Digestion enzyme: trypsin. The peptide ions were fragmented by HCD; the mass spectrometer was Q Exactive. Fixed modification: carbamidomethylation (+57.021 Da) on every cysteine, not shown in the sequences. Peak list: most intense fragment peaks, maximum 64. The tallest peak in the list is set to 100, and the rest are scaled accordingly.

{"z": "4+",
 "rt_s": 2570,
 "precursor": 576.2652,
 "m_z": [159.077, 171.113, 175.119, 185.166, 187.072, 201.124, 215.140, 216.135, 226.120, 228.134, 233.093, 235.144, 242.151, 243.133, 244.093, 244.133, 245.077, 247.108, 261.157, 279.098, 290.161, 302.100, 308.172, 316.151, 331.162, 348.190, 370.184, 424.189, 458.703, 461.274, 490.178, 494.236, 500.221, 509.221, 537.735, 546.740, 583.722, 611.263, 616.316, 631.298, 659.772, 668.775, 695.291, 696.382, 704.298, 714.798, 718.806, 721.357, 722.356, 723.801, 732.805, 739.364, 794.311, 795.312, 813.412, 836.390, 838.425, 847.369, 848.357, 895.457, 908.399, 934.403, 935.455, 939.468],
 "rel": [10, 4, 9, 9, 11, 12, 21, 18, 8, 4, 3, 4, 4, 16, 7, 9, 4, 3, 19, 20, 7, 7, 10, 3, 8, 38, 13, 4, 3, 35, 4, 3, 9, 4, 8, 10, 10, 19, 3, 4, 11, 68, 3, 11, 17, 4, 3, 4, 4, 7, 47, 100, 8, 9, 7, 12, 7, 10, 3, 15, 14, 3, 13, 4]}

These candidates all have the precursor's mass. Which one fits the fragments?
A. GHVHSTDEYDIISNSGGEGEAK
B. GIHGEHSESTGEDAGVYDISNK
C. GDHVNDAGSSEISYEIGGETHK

GIHGEHSESTGEDAGVYDISNK, listed as B. Count of matched b and y ions: 0 for A, 20 for B and 0 for C.

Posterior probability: 99%
Peak assignments:
m/z 261.16: y2
m/z 348.19: y3
m/z 461.27: y4
m/z 739.36: y6
m/z 370.18: y6++
m/z 838.43: y7
m/z 895.46: y8
m/z 171.11: b2
m/z 308.17: b3
m/z 494.24: b5
m/z 631.30: b6
m/z 316.15: b6++
m/z 847.37: b8
m/z 424.19: b8++
m/z 934.40: b9
m/z 546.74: b11++
m/z 611.26: b12++
m/z 668.78: b13++
m/z 704.30: b14++
m/z 732.81: b15++
m/z 244.13: y2-NH3
m/z 331.16: y3-NH3
m/z 721.36: y6-H2O
m/z 290.16: b3-H2O
m/z 458.70: b9-H2O++
m/z 509.22: b10-H2O++
m/z 537.74: b11-H2O++
m/z 659.77: b13-H2O++
m/z 695.29: b14-H2O++
m/z 723.80: b15-H2O++
m/z 159.08: internal TG
m/z 187.07: internal GE
m/z 201.12: internal IS
m/z 228.13: internal AGV
m/z 244.09: internal DAG
m/z 245.08: internal ED
m/z 279.10: internal YD
m/z 302.10: internal GED